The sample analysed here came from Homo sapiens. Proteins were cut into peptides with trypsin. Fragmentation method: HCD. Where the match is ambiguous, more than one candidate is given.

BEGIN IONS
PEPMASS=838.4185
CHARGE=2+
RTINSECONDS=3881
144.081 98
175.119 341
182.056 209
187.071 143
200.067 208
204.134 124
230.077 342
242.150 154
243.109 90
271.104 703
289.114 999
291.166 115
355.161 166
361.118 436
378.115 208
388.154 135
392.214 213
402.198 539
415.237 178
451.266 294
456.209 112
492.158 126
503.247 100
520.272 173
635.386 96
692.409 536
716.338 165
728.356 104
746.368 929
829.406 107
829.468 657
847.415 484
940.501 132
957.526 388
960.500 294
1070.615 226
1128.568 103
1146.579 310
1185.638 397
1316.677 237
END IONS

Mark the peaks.
m/z 204.13: y2
m/z 291.17: y3
m/z 392.21: y4
m/z 520.27: y5
m/z 746.37: y7
m/z 847.42: y8
m/z 960.50: y9
m/z 1146.58: y10
m/z 289.11: b3
m/z 402.20: b4
m/z 716.34: b6
m/z 503.25: y5-NH3
m/z 728.36: y7-H2O
m/z 1128.57: y10-H2O
m/z 200.07: b2-H2O
m/z 271.10: b3-H2O
m/z 242.15: internal LQ
m/z 355.16: internal PEQ
m/z 456.21: internal TPEQ

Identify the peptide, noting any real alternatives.
- (carb)-SSALQWLTPEQTSGK	secure, 99%

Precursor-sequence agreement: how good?
m/z (calc) = 838.4179; error = +0.7 ppm.

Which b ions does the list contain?
b3, b4 and b6.

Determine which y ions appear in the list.
y2, y3, y4, y5, y7, y8, y9 and y10.